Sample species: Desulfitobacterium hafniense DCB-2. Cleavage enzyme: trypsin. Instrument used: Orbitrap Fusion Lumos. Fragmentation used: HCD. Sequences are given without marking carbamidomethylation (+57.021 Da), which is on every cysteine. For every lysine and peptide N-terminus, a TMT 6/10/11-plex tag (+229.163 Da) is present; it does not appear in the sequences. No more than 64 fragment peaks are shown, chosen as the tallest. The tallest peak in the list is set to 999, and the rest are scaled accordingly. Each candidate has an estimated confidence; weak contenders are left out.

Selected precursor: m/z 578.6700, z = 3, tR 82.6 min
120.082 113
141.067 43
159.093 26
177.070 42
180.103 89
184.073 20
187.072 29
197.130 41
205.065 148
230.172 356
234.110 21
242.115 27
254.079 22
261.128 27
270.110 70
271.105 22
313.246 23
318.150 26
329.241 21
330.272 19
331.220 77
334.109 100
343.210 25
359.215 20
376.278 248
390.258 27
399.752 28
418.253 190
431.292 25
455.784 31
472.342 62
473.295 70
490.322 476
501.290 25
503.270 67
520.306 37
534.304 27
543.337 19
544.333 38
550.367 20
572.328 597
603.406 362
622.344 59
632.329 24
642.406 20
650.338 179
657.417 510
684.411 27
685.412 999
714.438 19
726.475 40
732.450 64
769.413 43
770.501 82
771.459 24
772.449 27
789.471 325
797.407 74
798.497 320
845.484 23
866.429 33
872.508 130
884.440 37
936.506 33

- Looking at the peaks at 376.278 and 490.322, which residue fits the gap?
  The observed gap, 114.044, agrees with the residue mass of asparagine (N), 114.043.

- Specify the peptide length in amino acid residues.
  Peptide length = 12 residues.

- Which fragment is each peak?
  - 177.07: internal M(+15.99)G-CO
- 187.07: internal GE
- 205.07: internal M(+15.99)G
- 230.17: intact tag
- 242.12: internal SPG
- 261.13: internal IM(+15.99)
- 318.15: internal IM(+15.99)G
- 331.22: b_1
- 334.11: internal M(+15.99)GE
- 376.28: y_1
- 390.26: a_2
- 418.25: b_2
- 473.30: y_2-NH3
- 490.32: y_2
- 544.33: a_4
- 572.33: b_4
- 603.41: y_3
- 657.42: a_5
- 685.41: b_5
- 714.44: y_4-H2O
- 732.45: y_4
- 770.50: a_6
- 771.46: y_5-H2O
- 772.45: y_5-NH3
- 789.47: y_5
- 798.50: b_6
- 872.51: y_6-CH4SO
- 936.51: y_6

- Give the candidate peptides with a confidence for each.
  * TSPGLIM(+15.99)GELNK: near certain, 99%

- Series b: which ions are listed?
  b1, b2, b4, b5 and b6.

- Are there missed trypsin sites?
  None present.

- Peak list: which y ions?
  y1, y2, y3, y4, y5 and y6.